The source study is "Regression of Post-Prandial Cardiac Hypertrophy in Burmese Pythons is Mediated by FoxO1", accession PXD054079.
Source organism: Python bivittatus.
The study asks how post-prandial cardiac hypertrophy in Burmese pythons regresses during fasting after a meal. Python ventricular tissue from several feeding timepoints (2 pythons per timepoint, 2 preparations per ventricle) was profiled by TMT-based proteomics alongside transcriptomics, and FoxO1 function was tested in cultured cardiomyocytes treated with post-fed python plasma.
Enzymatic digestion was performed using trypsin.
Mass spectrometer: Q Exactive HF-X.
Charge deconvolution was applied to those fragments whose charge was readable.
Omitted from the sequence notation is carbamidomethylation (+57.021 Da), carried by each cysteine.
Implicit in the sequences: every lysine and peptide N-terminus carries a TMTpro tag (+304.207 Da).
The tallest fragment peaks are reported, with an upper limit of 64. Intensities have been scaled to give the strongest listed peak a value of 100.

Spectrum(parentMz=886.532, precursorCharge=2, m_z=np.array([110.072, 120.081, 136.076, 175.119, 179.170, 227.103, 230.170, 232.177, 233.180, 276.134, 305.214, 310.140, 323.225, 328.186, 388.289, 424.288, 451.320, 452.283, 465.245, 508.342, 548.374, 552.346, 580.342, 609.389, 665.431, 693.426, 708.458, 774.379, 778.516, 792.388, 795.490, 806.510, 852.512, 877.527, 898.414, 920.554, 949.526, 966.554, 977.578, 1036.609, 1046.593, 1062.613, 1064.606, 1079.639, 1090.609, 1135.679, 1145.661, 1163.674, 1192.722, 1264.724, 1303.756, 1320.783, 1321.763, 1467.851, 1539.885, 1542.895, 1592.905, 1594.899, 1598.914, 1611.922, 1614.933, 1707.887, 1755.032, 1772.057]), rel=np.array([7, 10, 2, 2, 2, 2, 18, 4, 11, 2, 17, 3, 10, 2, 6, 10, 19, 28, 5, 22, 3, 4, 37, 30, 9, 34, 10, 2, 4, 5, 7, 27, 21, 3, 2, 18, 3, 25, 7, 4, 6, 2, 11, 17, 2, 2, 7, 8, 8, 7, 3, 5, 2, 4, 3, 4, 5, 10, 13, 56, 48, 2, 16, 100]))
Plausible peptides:
#1 FQLLNGSVTGK: 99%
Chemical formula: C68[13C]14H136N16[15N]4O22; Monoisotopic mass: 1771.0489 Da; Explained intensity: 67%; Protein match: Activator of 90 kDa heat shock protein ATPase homolog 1 (AHSA1, A0A9F2QZ96); Location: 252-262; Species: Python bivittatus; Observed mass: 1771.049 Da; Order taken from the database: none
Identified fragments: 451.32 is y1, 508.34 is y2, 609.39 is y3, 708.46 is y4, 795.49 is y5, 852.51 is y6, 966.55 is y7, 1079.64 is y8, 1192.72 is y9, 1320.78 is y10, 452.28 is b1, 580.34 is b2, 693.43 is b3, 806.51 is b4, 920.55 is b5, 977.58 is b6, 1064.61 is b7, 1163.67 is b8, 1264.72 is b9, 949.53 is y7-NH3, 1062.61 is y8-NH3, 1046.59 is b7-H2O, 1145.66 is b8-H2O, 424.29 is a1, 552.35 is a2, 665.43 is a3, 778.52 is a4, 1036.61 is a7, 1135.68 is a8, 877.53 is precursor-H2O^2+, 1772.06 is precursor, 120.08 is imm. F, 305.21 is tag ion